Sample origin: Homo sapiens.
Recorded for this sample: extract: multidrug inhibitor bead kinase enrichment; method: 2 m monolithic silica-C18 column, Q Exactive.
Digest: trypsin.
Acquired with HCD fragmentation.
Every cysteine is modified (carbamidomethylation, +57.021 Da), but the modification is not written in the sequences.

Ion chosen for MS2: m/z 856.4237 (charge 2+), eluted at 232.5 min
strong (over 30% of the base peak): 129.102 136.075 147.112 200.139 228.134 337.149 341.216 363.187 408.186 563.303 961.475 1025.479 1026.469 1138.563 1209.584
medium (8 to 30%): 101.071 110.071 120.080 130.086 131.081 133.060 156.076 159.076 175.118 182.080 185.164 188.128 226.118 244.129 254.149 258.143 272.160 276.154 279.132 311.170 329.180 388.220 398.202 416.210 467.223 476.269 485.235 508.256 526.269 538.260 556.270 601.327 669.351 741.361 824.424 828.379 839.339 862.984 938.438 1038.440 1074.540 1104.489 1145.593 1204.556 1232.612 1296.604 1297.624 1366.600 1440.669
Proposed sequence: SALGSSALSDM[Oxidation]ISISEK
Chance of being right: 0.99
Modified residues: oxidation on M11 | Formula: C70H122N18O29S | Theoretical neutral mass: 1710.8346 Da | Precursor error: -1.0 ppm | Bonds covered: 13 of 16 | Protein: Tyrosine-protein kinase Fer (FER, P16591) | Organism: Homo sapiens | Measured neutral mass: 1710.833 Da
Peak assignments: 129.102 y1-H2O, 130.086 y1-NH3, 131.081 a2, 147.112 y1, 159.076 b2, 254.149 b3-H2O, 258.143 y2-H2O, 272.160 b3, 276.154 y2, 311.170 b4-H2O, 329.180 b4, 363.187 y3, 388.220 a5, 398.202 b5-H2O, 416.210 b5, 476.269 y4, 485.235 b6-H2O, 556.270 b7-H2O, 563.303 y5, 669.351 b8-H2O, 824.424 parent-CH4SO^2, 938.438 y8, 961.475 y9-CH4SO, 1025.479 y9, 1138.563 y10, 1145.593 y11-CH4SO, 1209.584 y11, 1440.669 y14